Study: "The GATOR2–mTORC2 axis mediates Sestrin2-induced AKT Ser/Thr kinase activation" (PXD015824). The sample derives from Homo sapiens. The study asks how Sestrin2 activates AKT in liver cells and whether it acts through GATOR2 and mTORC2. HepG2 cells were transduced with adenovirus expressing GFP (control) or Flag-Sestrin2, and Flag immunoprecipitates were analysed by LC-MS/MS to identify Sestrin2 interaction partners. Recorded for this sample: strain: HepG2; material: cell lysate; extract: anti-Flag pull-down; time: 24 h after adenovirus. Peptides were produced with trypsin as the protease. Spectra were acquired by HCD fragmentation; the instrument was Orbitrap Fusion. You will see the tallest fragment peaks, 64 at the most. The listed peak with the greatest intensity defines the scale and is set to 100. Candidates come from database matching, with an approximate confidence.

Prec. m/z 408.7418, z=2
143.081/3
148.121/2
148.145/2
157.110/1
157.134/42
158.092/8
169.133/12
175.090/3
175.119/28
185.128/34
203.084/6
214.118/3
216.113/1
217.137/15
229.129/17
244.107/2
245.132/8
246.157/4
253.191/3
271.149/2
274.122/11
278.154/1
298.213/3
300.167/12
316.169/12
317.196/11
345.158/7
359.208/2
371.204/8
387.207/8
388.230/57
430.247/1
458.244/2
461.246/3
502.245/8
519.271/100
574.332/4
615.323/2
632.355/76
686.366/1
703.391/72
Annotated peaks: 175.119 y1 +R, 246.157 y2 +A, 317.196 y3 +A, 388.230 y4 +A, 519.271 y5 +M, 632.355 y6 +I, 703.391 y7 +A, 185.128 b2 +IA, 298.213 b3 +I, 157.110 y1-H2O, 158.092 y1-NH3, 229.129 y2-NH3, 300.167 y3-NH3, 371.204 y4-NH3, 502.245 y5-NH3, 615.323 y6-NH3, 686.366 y7-NH3, 157.134 a2, 143.081 int(AA), 175.090 int(MA-CO), 203.084 int(MA), 214.118 int(AAA), 217.137 int(IM-CO), 245.132 int(IM), 274.122 int(MAA), 316.169 int(AIM), 345.158 int(MAAA), 387.207 int(AIMA)
Candidates: {"IAIMAAAR": 0.99}
Monoisotopic mass: 815.4687 Da; Precursor mass error: +0.4 ppm; Bonds covered: 7 of 7; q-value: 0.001; Observed mass: 815.469 Da; Termini: one end was not made by the enzyme; Order not fixed by the main ion series: none